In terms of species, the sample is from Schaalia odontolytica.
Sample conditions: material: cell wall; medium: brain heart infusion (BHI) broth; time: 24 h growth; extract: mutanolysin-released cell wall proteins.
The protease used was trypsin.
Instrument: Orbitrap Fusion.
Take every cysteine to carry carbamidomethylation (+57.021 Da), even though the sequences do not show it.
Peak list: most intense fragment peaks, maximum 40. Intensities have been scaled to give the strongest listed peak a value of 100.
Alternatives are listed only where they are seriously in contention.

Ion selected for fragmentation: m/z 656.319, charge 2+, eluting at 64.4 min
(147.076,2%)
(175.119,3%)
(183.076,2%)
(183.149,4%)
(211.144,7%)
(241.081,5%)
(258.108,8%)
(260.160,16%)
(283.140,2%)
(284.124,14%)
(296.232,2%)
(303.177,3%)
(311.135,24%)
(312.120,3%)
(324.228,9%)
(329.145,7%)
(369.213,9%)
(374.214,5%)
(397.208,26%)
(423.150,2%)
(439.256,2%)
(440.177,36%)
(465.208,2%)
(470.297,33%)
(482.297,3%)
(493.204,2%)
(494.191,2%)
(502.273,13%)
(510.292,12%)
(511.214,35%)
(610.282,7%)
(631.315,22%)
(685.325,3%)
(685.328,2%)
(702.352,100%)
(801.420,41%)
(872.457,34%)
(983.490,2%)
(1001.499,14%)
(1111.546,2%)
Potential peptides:
1. (pyro)-QAQEAVAEQAQR (0.99)
Calculated mass: 1310.6215 Da; Matched intensity: 71%
Fragment ions:
y1: 175.12
b2: 183.08
int QE: 258.11
a3: 283.14
y2: 303.18
b3: 311.14
int AQE: 329.15
y3: 374.21
b4-NH3: 423.15
b4: 440.18
b5-H2O: 493.20
b5-NH3: 494.19
y4: 502.27
b5: 511.21
b6: 610.28
y5: 631.32
y6-NH3: 685.33
y6: 702.35
y7: 801.42
y8: 872.46
y9-H2O: 983.49
y9: 1001.50
y10-H2O: 1111.55